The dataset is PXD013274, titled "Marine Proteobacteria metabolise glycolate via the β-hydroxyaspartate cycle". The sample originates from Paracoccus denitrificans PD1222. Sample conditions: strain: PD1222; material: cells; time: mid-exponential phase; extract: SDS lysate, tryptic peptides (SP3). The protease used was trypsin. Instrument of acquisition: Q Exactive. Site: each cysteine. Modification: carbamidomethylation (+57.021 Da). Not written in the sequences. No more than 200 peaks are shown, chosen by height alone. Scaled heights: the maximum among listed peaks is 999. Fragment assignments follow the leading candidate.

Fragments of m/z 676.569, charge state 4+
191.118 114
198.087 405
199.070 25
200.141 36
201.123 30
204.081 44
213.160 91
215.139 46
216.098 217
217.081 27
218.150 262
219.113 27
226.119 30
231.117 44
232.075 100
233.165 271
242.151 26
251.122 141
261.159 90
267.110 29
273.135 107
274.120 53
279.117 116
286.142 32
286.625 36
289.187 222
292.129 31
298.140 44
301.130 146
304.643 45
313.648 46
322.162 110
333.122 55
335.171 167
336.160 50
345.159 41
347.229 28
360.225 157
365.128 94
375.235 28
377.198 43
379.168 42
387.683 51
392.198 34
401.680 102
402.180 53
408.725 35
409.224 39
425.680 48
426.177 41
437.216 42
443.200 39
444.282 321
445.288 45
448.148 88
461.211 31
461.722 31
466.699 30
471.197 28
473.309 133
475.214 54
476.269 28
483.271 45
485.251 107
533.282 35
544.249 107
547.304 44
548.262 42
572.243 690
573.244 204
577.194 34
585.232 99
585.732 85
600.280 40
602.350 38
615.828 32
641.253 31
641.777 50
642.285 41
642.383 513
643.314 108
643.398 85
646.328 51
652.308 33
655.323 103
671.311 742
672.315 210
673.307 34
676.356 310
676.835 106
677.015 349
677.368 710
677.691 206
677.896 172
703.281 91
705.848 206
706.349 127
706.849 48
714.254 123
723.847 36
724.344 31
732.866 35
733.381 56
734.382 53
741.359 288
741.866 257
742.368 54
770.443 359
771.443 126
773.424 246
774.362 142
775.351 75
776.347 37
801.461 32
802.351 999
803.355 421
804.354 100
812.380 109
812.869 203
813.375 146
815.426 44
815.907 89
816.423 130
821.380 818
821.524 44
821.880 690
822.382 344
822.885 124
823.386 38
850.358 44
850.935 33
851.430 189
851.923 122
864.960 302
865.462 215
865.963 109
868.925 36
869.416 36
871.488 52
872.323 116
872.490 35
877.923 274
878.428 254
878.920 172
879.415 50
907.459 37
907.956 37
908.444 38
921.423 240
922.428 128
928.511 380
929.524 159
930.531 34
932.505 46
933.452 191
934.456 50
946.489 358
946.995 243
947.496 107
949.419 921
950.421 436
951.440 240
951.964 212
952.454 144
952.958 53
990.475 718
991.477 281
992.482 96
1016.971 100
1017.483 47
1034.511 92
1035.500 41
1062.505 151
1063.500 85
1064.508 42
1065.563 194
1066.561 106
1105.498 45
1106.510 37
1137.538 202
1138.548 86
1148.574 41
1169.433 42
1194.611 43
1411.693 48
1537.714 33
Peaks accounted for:
218.150	y2+ +AK
289.187	y3+ +A
360.225	y4+ +A
473.309	y5+ +L
602.350	y6+ +E
770.443	y8+ +PA
871.488	y9+ +T
928.511	y10+ +G
1065.563	y11+ +H
1194.611	y12+ +E
655.323	y13++ +D
437.216	y13+++
705.848	y14++ +T
741.359	y15++ +A
821.380	y16++ +C
877.923	y17++ +I
1016.971	y19++ +MF
443.200	b4+
572.243	b5+ +E
286.625	b5++
671.311	b6+ +V
336.160	b6++
802.351	b7+ +M
401.680	b7++
949.419	b8+ +F
475.214	b8++
1062.505	b9+ +I
200.141	y2-H2O+
201.123	y2-NH3+
812.380	y16-H2O++
812.869	y16-NH3++
868.925	y17-H2O++
466.699	b8-NH3++
544.249	a5+
643.314	a6+
774.362	a7+
921.423	a8+
1034.511	a9+
199.070	internal TD-H2O
204.081	internal CA-CO
217.081	internal TD
231.117	internal VM
232.075	internal CA
233.165	internal FI-CO
251.122	internal MF-CO
261.159	internal FI
267.110	internal EH
274.120	internal IC
279.117	internal MF
298.140	internal PAE
333.122	internal CAT
345.159	internal ICA
392.198	internal MFI
448.148	internal CATD
402.180	b7++ M+1
573.244	b5+ M+1
672.315	b6+ M+1
706.349	y14++ M+1
706.849	y14++ M+2
741.866	y15++ M+1
742.368	y15++ M+2
771.443	y8+ M+1
803.355	b7+ M+1
804.354	b7+ M+2
813.375	y16-NH3++ M+1
821.880	y16++ M+1
822.382	y16++ M+2
822.885	y16++ M+3
872.490	y9+ M+1
878.428	y17++ M+1
922.428	a8+ M+1
950.421	b8+ M+1
1063.500	b9+ M+1
1064.508	b9+ M+2
1066.561	y11+ M+1
Likeliest peptide: GRDNEVMFICATDEHGTPAELAAAK, high
Modified residues: only the fixed ones
Share of listed intensity explained: 53%
Bonds covered: 19 of 24
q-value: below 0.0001
Protein match: Methionine--tRNA ligase (metG, A1B3P3)
Location: 38-62
Organism: Paracoccus denitrificans
Stretches of unproven order: G1-N4, P18-A19, A24-K25